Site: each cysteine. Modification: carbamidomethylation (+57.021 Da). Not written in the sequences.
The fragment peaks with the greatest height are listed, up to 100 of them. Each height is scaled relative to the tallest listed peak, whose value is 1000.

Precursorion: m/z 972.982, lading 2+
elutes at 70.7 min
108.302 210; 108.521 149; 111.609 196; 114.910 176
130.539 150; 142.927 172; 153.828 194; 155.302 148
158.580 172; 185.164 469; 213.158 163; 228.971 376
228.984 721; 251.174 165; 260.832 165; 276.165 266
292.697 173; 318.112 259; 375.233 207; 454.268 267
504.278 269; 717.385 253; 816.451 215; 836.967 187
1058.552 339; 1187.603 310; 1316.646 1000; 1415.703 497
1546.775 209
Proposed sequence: VLEGMVEENQVNVEVTR
How sure: very strong, 99%
Modifications: none
Matched intensity: 53%
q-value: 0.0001
From protein: Desmoglein-2 (DSG2, Q14126)
Protein positions: 276-292
Taxon: Homo sapiens
Measured neutral mass: 1943.949 Da
Peak identities: {"276.165": "y2", "375.233": "y3", "504.278": "y4", "717.385": "y6", "816.451": "y7", "1058.552": "y9", "1187.603": "y10", "1316.646": "y11", "1415.703": "y12", "213.158": "b2", "185.164": "a2", "318.112": "int EGM"}

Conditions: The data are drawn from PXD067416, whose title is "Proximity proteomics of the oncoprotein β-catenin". Material from Homo sapiens was analysed. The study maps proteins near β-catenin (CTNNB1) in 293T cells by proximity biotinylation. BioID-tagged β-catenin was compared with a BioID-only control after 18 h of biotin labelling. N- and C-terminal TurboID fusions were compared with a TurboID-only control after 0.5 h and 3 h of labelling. Experimental condition: strain: HEK293T; material: cells, streptavidin pull-down of biotinylated proteins; treatment: biotin; dose: 500 µM biotin; time: 0.5 h biotin labelling; medium: DMEM with 10% fetal bovine serum. For digestion, trypsin was used. Spectra from LTQ Orbitrap Velos, fragmentation method HCD.